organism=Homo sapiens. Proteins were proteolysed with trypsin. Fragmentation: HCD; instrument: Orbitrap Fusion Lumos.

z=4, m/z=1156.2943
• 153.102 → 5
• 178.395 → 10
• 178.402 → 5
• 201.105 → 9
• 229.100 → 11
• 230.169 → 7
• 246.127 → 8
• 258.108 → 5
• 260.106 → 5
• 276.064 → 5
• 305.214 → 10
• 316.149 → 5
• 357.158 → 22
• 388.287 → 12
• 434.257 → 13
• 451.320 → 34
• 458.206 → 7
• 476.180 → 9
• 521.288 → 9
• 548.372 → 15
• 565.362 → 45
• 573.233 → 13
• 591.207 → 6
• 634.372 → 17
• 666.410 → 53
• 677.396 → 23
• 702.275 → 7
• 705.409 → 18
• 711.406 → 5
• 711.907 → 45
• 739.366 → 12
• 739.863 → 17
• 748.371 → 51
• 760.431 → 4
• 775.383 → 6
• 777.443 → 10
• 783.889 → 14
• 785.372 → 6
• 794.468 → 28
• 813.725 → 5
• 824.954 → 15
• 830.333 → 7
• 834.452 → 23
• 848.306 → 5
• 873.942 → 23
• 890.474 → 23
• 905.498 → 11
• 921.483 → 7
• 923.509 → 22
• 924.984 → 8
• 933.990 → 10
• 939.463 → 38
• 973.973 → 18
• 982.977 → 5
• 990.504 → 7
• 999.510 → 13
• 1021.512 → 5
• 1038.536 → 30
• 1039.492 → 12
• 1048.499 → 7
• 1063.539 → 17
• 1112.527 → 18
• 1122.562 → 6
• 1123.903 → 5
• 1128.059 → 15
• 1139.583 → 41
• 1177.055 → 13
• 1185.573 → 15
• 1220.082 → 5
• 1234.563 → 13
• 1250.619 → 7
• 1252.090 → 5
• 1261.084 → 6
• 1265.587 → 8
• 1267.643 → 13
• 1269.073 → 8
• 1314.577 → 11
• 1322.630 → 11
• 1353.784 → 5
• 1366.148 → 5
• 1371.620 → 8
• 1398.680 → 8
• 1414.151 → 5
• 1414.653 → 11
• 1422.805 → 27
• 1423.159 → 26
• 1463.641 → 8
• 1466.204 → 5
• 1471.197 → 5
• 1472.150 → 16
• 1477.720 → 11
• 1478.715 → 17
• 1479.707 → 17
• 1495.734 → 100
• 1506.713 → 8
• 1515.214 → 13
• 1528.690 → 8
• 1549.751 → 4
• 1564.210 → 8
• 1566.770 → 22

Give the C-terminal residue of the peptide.
Lysine, symbol K.

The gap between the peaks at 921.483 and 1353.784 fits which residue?
The separation is 432.301, consistent with lysine (K) with a TMTpro tag at residue mass 432.302.

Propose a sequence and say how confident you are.
* (tmtpro)-ESIAESK(tmtpro)S(ph)PEMSMQEDC(cam)ISDIAPMQTDEQTNK(tmtpro) (0.99)

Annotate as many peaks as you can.
1495.734 is y10 | 666.410 is y3 | 748.371 is y10^2 | 711.907 is b8-H3PO4^2 | 565.362 is y2 | 1139.583 is y7 | 939.463 is b11^2 | 451.320 is y1 | 1038.536 is y6 | 794.468 is y4 | 1422.805 is b8-H3PO4 | 1423.159 is b20-H3PO4^2 | 890.474 is b11-H3PO4^2 | 677.396 is b7^2 | 834.452 is b5 | 873.942 is b10^2 | 357.158 is internal-PMQ | 923.509 is y5 | 1566.770 is y11 | 705.409 is b4 | 1112.527 is b14^2 | 973.973 is b12-H2O^2 | 634.372 is b3 | 1479.707 is b21-H3PO4^2 | 1478.715 is y10-NH3 | 739.863 is y10-NH3^2 | 1063.539 is b14-H3PO4^2 | 1472.150 is b20^2 | 824.954 is b10-H3PO4^2 | 1128.059 is b15-H3PO4^2 | 1185.573 is b16-H3PO4^2 | 783.889 is y11^2 | 573.233 is internal-PMQTD | 1177.055 is b15^2 | 999.510 is b13-H3PO4^2 | 1234.563 is b16^2 | 434.257 is b1 | 1267.643 is y8 | 1515.214 is b22-H3PO4^2 | 1039.492 is b13-H2O^2 | 739.366 is y10-H2O^2 | 229.100 is internal-PM | 905.498 is y5-H2O | 1477.720 is y10-H2O | 1314.577 is b17^2 | 305.214 is intact tag | 933.990 is b12-H3PO4^2 | 777.443 is y4-NH3 | 476.180 is internal-SMQE | 521.288 is b2 | 201.105 is internal-PM-CO | 1265.587 is b17-H3PO4^2 | 1463.641 is b20-NH3^2 | 1564.210 is b22^2 | 1398.680 is y9 | 1528.690 is b21^2 | 1048.499 is b13^2 | 921.483 is b6 | 1250.619 is y8-NH3 | 702.275 is internal-PMQTDE | 458.206 is internal-PMQT | 775.383 is y11-NH3^2 | 1122.562 is y7-NH3 | 316.149 is internal-ISD | 276.064 is internal-DC(cam) | 1353.784 is b7 | 982.977 is b12^2 | 260.106 is internal-MQ | 258.108 is internal-QE | 1021.512 is y6-NH3 | 760.431 is b9-H3PO4^2 | 1549.751 is y11-NH3

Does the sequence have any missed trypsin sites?
Yes; the enzyme missed 1, after K7.

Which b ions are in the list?
b1, b2, b3, b4, b5, b6, b7, b10, b11, b12, b13, b14, b15, b16, b17, b20, b21 and b22.